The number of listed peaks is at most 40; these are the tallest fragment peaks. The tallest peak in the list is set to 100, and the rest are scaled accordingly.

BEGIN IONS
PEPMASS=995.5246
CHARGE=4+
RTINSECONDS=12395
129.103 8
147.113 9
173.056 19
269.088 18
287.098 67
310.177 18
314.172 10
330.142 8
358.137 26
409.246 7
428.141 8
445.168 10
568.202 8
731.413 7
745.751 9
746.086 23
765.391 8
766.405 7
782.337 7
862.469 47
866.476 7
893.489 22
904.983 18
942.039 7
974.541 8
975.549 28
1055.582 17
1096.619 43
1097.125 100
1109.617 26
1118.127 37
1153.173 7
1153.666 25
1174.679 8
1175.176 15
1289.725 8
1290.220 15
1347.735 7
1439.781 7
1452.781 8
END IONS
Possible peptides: {"DGNASGTTLLEALDC[Carbamidomethyl]ILPPTRPTDKPLR[Deamidated]LPLQDVYK": 0.70, "something else": 0.30}
Measured neutral mass: 3978.069 Da
Fragment ions: 129.103 -> y1-H2O; 147.113 -> y1; 173.056 -> b2; 269.088 -> b3-H2O; 287.098 -> b3; 310.177 -> y2; 314.172 -> internal LEA; 330.142 -> a4; 358.137 -> b4; 409.246 -> y3; 428.141 -> b5-NH3; 445.168 -> b5; 745.751 -> y19^3; 746.086 -> y19^3+i; 862.469 -> y7; 975.549 -> y8; 1109.617 -> y19-NH3^2; 1118.127 -> y19^2; 1174.679 -> y20^2; 1175.176 -> y20^2+i

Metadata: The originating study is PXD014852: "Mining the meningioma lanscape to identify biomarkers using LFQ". Material from Homo sapiens was analysed. The sample: material: brain tumor tissue; clinical group: meningioma. Proteins were cut into peptides with trypsin. Instrument used: Q Exactive. Fragmentation used: HCD.